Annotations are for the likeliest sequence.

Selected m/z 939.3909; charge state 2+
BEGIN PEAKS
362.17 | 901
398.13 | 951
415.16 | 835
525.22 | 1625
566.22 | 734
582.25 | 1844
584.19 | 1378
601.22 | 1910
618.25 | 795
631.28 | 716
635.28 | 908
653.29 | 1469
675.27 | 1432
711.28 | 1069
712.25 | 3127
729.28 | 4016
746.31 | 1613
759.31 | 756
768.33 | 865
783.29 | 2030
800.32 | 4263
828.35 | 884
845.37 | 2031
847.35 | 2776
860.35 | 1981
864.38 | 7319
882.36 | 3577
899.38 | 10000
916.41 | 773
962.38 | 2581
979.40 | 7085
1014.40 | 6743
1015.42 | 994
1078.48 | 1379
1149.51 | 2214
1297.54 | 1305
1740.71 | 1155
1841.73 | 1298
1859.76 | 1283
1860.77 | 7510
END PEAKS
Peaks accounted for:
362.17	y4
525.22	y5
582.25	y6
653.29	y7
864.38	y9
979.40	y10
1078.48	y11
1149.51	y12
415.16	b5
601.22	b7
729.28	b9
800.32	b10
899.38	b11
1014.40	b12
635.28	y7-H2O
847.35	y9-NH3
962.38	y10-NH3
398.13	b5-NH3
584.19	b7-NH3
711.28	b9-H2O
712.25	b9-NH3
783.29	b10-NH3
882.36	b11-NH3
1740.71	b20-H2O
Likeliest peptide: GGDNAGEGAAVDPNAGYGANT
Probability correct: 0.99
Molecular formula: C75H112N24O33; Calculated monoisotopic mass: 1876.7824 Da; Cleavage: one end was not made by the enzyme; Residues whose order the peaks leave open: G1-A5, G6-E7, G8-A9, P13-N14, G18-T21

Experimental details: The protein sample was treated with trypsin for digestion. Instrument of acquisition: timsTOF Pro.